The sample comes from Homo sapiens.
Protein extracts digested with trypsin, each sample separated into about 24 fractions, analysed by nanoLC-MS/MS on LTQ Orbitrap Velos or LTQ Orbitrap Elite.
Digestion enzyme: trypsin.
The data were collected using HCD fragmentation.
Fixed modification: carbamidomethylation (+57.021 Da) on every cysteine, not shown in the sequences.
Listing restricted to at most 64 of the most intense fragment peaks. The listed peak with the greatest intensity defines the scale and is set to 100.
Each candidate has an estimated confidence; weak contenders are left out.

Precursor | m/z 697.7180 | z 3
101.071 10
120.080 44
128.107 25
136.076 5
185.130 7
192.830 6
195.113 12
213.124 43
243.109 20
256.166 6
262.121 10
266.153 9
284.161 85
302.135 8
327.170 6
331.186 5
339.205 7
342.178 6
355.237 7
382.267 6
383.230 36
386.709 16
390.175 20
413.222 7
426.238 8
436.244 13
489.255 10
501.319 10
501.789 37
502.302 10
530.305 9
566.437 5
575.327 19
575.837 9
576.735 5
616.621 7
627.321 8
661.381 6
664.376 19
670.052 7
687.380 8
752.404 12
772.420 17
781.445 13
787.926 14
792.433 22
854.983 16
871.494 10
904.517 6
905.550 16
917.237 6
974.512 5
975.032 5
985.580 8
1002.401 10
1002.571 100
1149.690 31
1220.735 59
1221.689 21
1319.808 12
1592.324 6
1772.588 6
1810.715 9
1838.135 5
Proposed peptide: [Acetyl]-LGAVFNQVAFPLQYTPRK - 0.99
Mods: acetylation on the N-terminus | Chemical formula: C99H151N25O25 | Theoretical neutral mass: 2090.1313 Da | Error: +0.4 ppm | Explained intensity: 60% | Bonds covered: 9 of 17
Ions assigned:
101.071 10 Imm-Q
120.080 44 Imm-F
128.107 25 a1
136.076 5 Imm-Y
185.130 7 a2
192.830 6 ?
195.113 12 b2-H2O
213.124 43 b2
243.109 20 internal NQ
256.166 6 a3
262.121 10 internal FN
266.153 9 b3-H2O
284.161 85 b3
302.135 8 ?
327.170 6 ?
331.186 5 ?
339.205 7 internal PLQ
342.178 6 internal NQV
355.237 7 a4
382.267 6 ?
383.230 36 b4
386.709 16 ?
390.175 20 internal FNQ
413.222 7 ?
426.238 8 ?
436.244 13 ?
489.255 10 ?
501.319 10 y4
501.789 37 y8++
502.302 10 a5
530.305 9 b5
566.437 5 ?
575.327 19 y9++
575.837 9 ?
576.735 5 ?
616.621 7 ?
627.321 8 b6-NH3
661.381 6 ?
664.376 19 y5
670.052 7 ?
687.380 8 ?
752.404 12 ?
772.420 17 y13-H2O++
781.445 13 ?
787.926 14 ?
792.433 22 y6
854.983 16 ?
871.494 10 ?
904.517 6 ?
905.550 16 ?
917.237 6 ?
974.512 5 ?
975.032 5 ?
985.580 8 ?
1002.401 10 ?
1002.571 100 y8
1149.690 31 ?
1220.735 59 ?
1221.689 21 ?
1319.808 12 ?
1592.324 6 ?
1772.588 6 ?
1810.715 9 ?
1838.135 5 ?